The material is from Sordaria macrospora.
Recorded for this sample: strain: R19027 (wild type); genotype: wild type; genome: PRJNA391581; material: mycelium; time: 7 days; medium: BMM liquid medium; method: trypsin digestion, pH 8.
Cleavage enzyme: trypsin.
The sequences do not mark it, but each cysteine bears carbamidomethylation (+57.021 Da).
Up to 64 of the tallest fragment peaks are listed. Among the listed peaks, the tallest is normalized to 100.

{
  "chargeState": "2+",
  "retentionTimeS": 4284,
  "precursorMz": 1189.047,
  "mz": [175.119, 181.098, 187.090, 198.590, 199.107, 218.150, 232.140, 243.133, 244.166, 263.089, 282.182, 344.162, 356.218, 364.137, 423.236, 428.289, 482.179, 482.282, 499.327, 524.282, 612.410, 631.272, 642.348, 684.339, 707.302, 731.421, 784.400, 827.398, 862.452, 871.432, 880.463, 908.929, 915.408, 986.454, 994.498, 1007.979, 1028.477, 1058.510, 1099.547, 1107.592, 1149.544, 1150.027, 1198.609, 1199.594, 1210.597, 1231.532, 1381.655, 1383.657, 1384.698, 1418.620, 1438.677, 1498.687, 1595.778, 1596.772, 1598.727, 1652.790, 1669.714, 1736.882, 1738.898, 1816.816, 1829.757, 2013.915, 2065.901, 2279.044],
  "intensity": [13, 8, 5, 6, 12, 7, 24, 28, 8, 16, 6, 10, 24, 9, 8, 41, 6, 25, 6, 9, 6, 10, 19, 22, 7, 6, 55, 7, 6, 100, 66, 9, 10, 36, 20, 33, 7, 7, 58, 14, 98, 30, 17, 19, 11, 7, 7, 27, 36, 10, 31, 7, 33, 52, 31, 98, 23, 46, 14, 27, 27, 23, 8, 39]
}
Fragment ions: 175.119 is y1 +R, 423.236 is y3 +FT, 524.282 is y4 +T, 784.400 is y6 +PY, 871.432 is y7 +S, 986.454 is y8 +D, 1099.547 is y9 +L, 1198.609 is y10 +V, 1595.778 is y14, 1652.790 is y15 +G, 263.089 is b2 +MM, 364.137 is b3 +T, 631.272 is int(PTYGPD), 1596.772 is y14 isotope
Assignment: MMTPTYGPDGQVLDSPYTFTR [99%]
Calculated mass: 2376.0766 Da; Share of listed intensity explained: 35%; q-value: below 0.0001; Species: Sordaria macrospora; Precursor neutral mass: 2376.079 Da